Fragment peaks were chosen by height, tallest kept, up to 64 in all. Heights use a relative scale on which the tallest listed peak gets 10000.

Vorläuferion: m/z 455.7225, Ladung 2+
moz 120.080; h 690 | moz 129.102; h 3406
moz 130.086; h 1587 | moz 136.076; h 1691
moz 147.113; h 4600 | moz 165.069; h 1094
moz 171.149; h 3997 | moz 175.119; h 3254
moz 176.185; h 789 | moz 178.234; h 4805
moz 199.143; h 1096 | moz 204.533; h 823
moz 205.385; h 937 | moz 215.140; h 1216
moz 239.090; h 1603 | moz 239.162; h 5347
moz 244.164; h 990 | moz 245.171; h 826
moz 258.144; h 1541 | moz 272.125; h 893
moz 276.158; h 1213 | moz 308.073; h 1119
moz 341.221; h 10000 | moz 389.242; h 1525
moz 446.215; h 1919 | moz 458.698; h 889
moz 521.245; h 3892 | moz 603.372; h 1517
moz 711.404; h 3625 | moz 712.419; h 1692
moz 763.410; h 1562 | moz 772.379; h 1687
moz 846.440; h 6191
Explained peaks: {"147.113": "y1 +K", "276.158": "y2 +E", "389.242": "y3 +L", "603.372": "y5 +TL", "763.410": "y6 +C[Carbamidomethyl]", "308.073": "b2 +M[Oxidation]C[Carbamidomethyl]", "129.102": "y1-H2O", "130.086": "y1-NH3", "258.144": "y2-H2O"}
Peptide matches:
#1 M[Oxidation]C[Carbamidomethyl]TLLEK 0.99
Modified residues: oxidation on M1 and carbamidomethylation on C2
Formula: C37H67N9O13S2
Matched intensity: 23%
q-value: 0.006

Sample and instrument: Species listed for the study: Spodoptera frugiperda and Trichoplusia ni. Recorded for this sample: strain: High Five; material: cells; extract: tryptic peptides, high pH reversed-phase prefractionated; method: MaxQuant Andromeda peak list, HCD FTMS. The sample was digested using trypsin. Note that fragments of known charge are reported as if singly charged.